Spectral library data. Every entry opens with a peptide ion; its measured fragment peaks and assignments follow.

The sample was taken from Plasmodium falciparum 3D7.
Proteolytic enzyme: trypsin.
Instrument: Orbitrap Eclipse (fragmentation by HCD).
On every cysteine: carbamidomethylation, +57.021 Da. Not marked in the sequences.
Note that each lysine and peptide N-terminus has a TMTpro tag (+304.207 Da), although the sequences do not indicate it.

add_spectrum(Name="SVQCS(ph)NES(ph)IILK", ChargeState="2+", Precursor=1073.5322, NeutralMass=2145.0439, peakList=[
    (110.07, 14),
    (111.39, 2),
    (113.99, 2),
    (114.42, 2),
    (116.24, 3),
    (119.21, 3),
    (120.08, 6),
    (120.99, 3),
    (121.26, 2),
    (125.66, 3),
    (136.08, 19),
    (138.47, 3),
    (141.21, 4),
    (141.28, 3),
    (148.17, 3),
    (150.04, 3),
    (151.18, 3),
    (156.28, 4),
    (161.15, 3),
    (171.96, 4),
    (172.08, 4),
    (173.15, 4),
    (175.16, 4),
    (181.58, 66),
    (181.59, 35),
    (183.57, 4),
    (213.09, 8),
    (216.41, 4),
    (228.13, 4),
    (230.17, 42),
    (232.18, 10),
    (233.18, 10),
    (244.09, 4),
    (248.19, 9),
    (251.20, 7),
    (254.75, 4),
    (283.21, 4),
    (305.21, 50, "cleaved tag"),
    (329.27, 4),
    (364.25, 7, "a1"),
    (367.14, 6),
    (375.24, 4),
    (382.14, 4),
    (388.29, 28),
    (390.30, 4),
    (392.25, 25, "b1"),
    (401.65, 4),
    (418.30, 9),
    (419.26, 12),
    (420.24, 6),
    (434.26, 5),
    (446.95, 4),
    (451.32, 100, "y1"),
    (461.30, 7),
    (463.32, 5, "a2"),
    (473.31, 5, "b2-H2O"),
    (491.32, 23, "b2"),
    (493.17, 7),
    (508.34, 4),
    (538.35, 5),
    (549.34, 5),
    (552.37, 8),
    (564.40, 39, "y2"),
    (565.37, 6),
    (565.76, 4),
    (605.59, 4),
    (619.37, 26, "b3"),
    (631.83, 4),
    (677.49, 16, "y3"),
    (751.41, 5, "a4"),
    (779.40, 7, "b4"),
    (790.57, 7, "y4"),
    (848.42, 5, "b5-H3PO4"),
    (859.59, 10, "y5-H3PO4"),
    (922.42, 4),
    (930.55, 8),
    (935.26, 4),
    (939.55, 5, "y5-H2O"),
    (960.37, 5),
    (975.55, 12),
    (984.56, 9),
    (988.64, 7, "y6-H3PO4"),
    (1038.81, 4),
    (1069.53, 6),
    (1091.51, 6, "b7-H3PO4"),
    (1103.69, 5),
    (1160.53, 6),
    (1240.72, 6),
    (1269.69, 4, "y8-H3PO4"),
    (1273.62, 6),
    (1298.26, 5),
    (1791.96, 6),
    (1794.98, 5)
])
Probability correct: 0.99

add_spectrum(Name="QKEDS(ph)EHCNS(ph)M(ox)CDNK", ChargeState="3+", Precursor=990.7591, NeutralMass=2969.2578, peakList=[
    (110.07, 7, "immonium H"),
    (111.17, 3),
    (112.16, 3),
    (113.28, 3),
    (120.80, 2),
    (120.89, 3),
    (122.04, 3),
    (122.87, 3),
    (138.51, 3),
    (139.49, 3),
    (140.92, 3),
    (143.45, 3),
    (154.52, 3),
    (163.78, 3),
    (176.16, 5),
    (181.58, 100),
    (181.59, 18),
    (192.77, 5),
    (200.61, 3),
    (205.62, 3),
    (219.06, 4),
    (230.17, 24),
    (231.94, 4),
    (233.18, 10),
    (252.58, 4),
    (258.42, 4),
    (265.57, 4),
    (266.54, 3),
    (278.81, 3),
    (295.39, 5),
    (305.21, 36, "cleaved tag"),
    (334.67, 4),
    (348.26, 4),
    (354.07, 4),
    (388.29, 24),
    (427.73, 4),
    (433.27, 16, "b1"),
    (437.44, 4),
    (451.32, 20, "y1"),
    (555.33, 10, "b4(2+)"),
    (565.36, 29, "y2"),
    (587.32, 4),
    (680.39, 9, "y3"),
    (699.89, 5),
    (708.89, 6),
    (723.39, 6),
    (788.90, 5),
    (808.43, 4),
    (840.42, 9, "y4"),
    (859.93, 4, "b9-H3PO4(2+)"),
    (884.49, 5),
    (893.01, 20),
    (895.44, 5),
    (898.44, 6),
    (902.02, 8),
    (904.44, 25),
    (910.11, 5),
    (910.52, 5),
    (920.11, 6),
    (923.46, 6, "y5-CH4SO"),
    (925.78, 13),
    (992.48, 5),
    (1056.48, 5, "y6-H3PO4"),
    (1107.51, 5),
    (1109.65, 11, "b4"),
    (1267.09, 10),
    (1267.57, 8),
    (1269.59, 7),
    (1276.09, 11),
    (1284.60, 6),
    (1286.61, 6),
    (1308.10, 5),
    (1308.71, 7),
    (1489.95, 4)
])
Probability correct: 0.99

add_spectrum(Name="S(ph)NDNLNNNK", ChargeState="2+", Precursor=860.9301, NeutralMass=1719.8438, peakList=[
    (173.15, 7),
    (179.17, 10),
    (181.58, 11),
    (181.59, 16),
    (230.08, 7),
    (230.17, 77),
    (232.18, 18),
    (233.18, 29),
    (241.09, 9),
    (248.19, 35),
    (250.20, 8),
    (251.20, 12),
    (305.21, 100, "cleaved tag"),
    (322.24, 6),
    (356.12, 6),
    (374.24, 57),
    (388.29, 58),
    (391.26, 6),
    (392.25, 10),
    (425.14, 6),
    (451.32, 85, "y1"),
    (470.16, 17),
    (472.22, 6, "b1"),
    (488.28, 20, "b2-H3PO4"),
    (505.30, 7),
    (506.29, 7),
    (548.34, 9, "y2-NH3"),
    (565.36, 59, "y2"),
    (580.24, 7),
    (583.25, 10),
    (603.31, 77, "b3-H3PO4"),
    (619.34, 6),
    (621.32, 25),
    (645.35, 7),
    (662.38, 15, "y3-NH3"),
    (679.41, 56, "y3"),
    (689.35, 13),
    (701.28, 7, "b3"),
    (717.35, 61, "b4-H3PO4"),
    (735.36, 22),
    (759.39, 9),
    (776.42, 17, "y4-NH3"),
    (793.45, 71, "y4"),
    (794.92, 9),
    (802.44, 32),
    (803.43, 48),
    (804.42, 9),
    (811.94, 92, "precursor-H3PO4(2+)"),
    (815.33, 7, "b4"),
    (820.45, 8),
    (820.95, 51),
    (830.43, 44, "b5-H3PO4"),
    (848.44, 12),
    (865.46, 7),
    (906.53, 18, "y5"),
    (944.48, 35, "b6-H3PO4"),
    (962.48, 13),
    (986.52, 8),
    (1003.55, 13, "y6-NH3"),
    (1020.58, 37, "y6"),
    (1041.50, 8),
    (1058.52, 24, "b7-H3PO4"),
    (1076.53, 9),
    (1135.60, 7, "y7"),
    (1155.53, 12),
    (1172.56, 19, "b8-H3PO4"),
    (1173.55, 23),
    (1190.57, 28),
    (1301.64, 9),
    (1318.67, 12),
    (1358.66, 8),
    (1372.68, 8),
    (1373.67, 8),
    (1375.69, 15),
    (1390.71, 7),
    (1393.71, 6),
    (1426.69, 6),
    (1427.69, 10),
    (1428.69, 13),
    (1431.70, 8),
    (1432.71, 14),
    (1434.70, 6),
    (1443.72, 13),
    (1444.71, 26),
    (1445.71, 28),
    (1448.72, 23),
    (1449.73, 26),
    (1450.73, 30),
    (1460.74, 16),
    (1461.74, 32),
    (1462.73, 38),
    (1465.74, 34),
    (1466.75, 39),
    (1467.75, 44),
    (1478.74, 7),
    (1479.75, 10),
    (1480.75, 11),
    (1483.75, 8),
    (1484.76, 9),
    (1485.76, 17)
])
Probability correct: 0.99

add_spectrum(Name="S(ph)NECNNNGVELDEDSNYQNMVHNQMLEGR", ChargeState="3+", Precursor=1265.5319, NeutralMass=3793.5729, peakList=[
    (110.07, 49, "immonium H"),
    (120.08, 5),
    (136.08, 23, "immonium Y"),
    (142.06, 4),
    (158.09, 7, "y1-NH3"),
    (175.12, 15, "y1"),
    (181.06, 5),
    (181.58, 13),
    (181.59, 100),
    (184.07, 5, "int SN-H2O"),
    (202.08, 7, "int SN"),
    (212.07, 8),
    (215.11, 11, "y2-NH3"),
    (215.14, 4),
    (225.10, 4),
    (225.12, 5),
    (226.08, 8),
    (226.12, 6),
    (229.09, 18, "int NN"),
    (229.12, 9, "int VE"),
    (230.08, 5),
    (230.17, 26),
    (232.14, 45, "y2"),
    (233.18, 9),
    (243.11, 12, "int QN"),
    (245.08, 15, "int DE"),
    (248.19, 13),
    (252.11, 20, "int HN"),
    (285.13, 4),
    (286.11, 5, "int NNG"),
    (305.21, 36, "cleaved tag"),
    (309.08, 6),
    (312.05, 5),
    (323.13, 4),
    (323.23, 5),
    (326.11, 5),
    (326.15, 7),
    (357.12, 7),
    (361.18, 20, "y3"),
    (362.16, 5),
    (374.15, 13, "int QNM"),
    (374.24, 10),
    (380.17, 6, "int HNQ"),
    (388.29, 16),
    (389.15, 5),
    (392.25, 6),
    (419.26, 10),
    (451.32, 29),
    (474.27, 16, "y4"),
    (480.17, 5, "int DSNY"),
    (484.22, 6, "y8-NH3(2+)"),
    (488.28, 16, "b2-H3PO4"),
    (489.26, 6),
    (492.74, 6, "y8(2+)"),
    (506.29, 5),
    (571.73, 4),
    (580.24, 9),
    (588.76, 15),
    (589.33, 6),
    (597.76, 4),
    (605.31, 18, "y5"),
    (617.32, 23, "b3-H3PO4"),
    (637.74, 5),
    (638.24, 7),
    (648.33, 7),
    (656.75, 5),
    (686.35, 4),
    (715.30, 9, "b3"),
    (716.34, 6, "y6-NH3"),
    (717.34, 6),
    (724.32, 5),
    (733.37, 15, "y6"),
    (749.36, 4),
    (777.35, 16, "b4-H3PO4"),
    (830.39, 5, "y7-NH3"),
    (846.51, 4),
    (847.41, 41, "y7"),
    (858.46, 4),
    (876.42, 4),
    (891.40, 10, "b5-H3PO4"),
    (967.44, 9, "y8-NH3"),
    (984.47, 58, "y8"),
    (1005.44, 11, "b6-H3PO4"),
    (1083.54, 23, "y9"),
    (1093.52, 5),
    (1102.46, 5),
    (1119.48, 11, "b7-H3PO4"),
    (1160.48, 5),
    (1176.50, 10, "b8-H3PO4"),
    (1214.58, 9, "y10"),
    (1328.62, 10, "y11"),
    (1329.62, 15, "y11 13C"),
    (1405.61, 5),
    (1427.62, 5),
    (1439.65, 5, "y12-NH3"),
    (1456.68, 7, "y12"),
    (1457.68, 10, "y12 13C"),
    (1535.68, 4),
    (1619.75, 6, "y13"),
    (1900.87, 10)
])
Probability correct: 0.99